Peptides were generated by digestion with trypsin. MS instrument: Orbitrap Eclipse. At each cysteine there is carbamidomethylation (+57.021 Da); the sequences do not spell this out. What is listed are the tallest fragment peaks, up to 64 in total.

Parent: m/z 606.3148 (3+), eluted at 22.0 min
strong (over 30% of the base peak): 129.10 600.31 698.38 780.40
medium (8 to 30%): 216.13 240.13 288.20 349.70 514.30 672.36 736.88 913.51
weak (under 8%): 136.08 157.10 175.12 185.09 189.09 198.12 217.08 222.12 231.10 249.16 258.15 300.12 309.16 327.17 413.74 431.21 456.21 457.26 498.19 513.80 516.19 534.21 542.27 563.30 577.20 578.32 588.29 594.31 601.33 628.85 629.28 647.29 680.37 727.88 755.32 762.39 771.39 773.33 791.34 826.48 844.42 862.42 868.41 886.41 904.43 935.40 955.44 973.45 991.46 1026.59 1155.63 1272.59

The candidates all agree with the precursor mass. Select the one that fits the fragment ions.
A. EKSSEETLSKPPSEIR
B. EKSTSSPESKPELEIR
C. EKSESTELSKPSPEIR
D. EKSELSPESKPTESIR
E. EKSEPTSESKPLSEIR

Option C.

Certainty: confident
Annotation: y1 = 175.12, y2 = 288.20, y4 = 514.30, y5 = 601.33, y6 = 698.38, y6^2 = 349.70, y7 = 826.48, y7^2 = 413.74, y8 = 913.51, y8^2 = 457.26, y9 = 1026.59, y9^2 = 513.80, y10 = 1155.63, y10^2 = 578.32, y11^2 = 628.85, y12^2 = 672.36, y13^2 = 736.88, y14^2 = 780.40, y15^3 = 563.30, b2 = 258.15, b7 = 791.34, b8 = 904.43, b9 = 991.46, y6-H2O = 680.37, y13-H2O^2 = 727.88, y14-H2O^2 = 771.39, b2-H2O = 240.13, b3-H2O = 327.17, b4-H2O = 456.21, b7-H2O = 773.33, b8-H2O = 886.41, b9-H2O = 973.45, p-H2O^3 = 600.31, internal-PS-CO = 157.10, internal-PS = 185.09, internal-ST = 189.09, internal-KS-H2O = 198.12, internal-KS = 216.13, internal-SE = 217.08, internal-TE = 231.10, internal-STEL = 431.21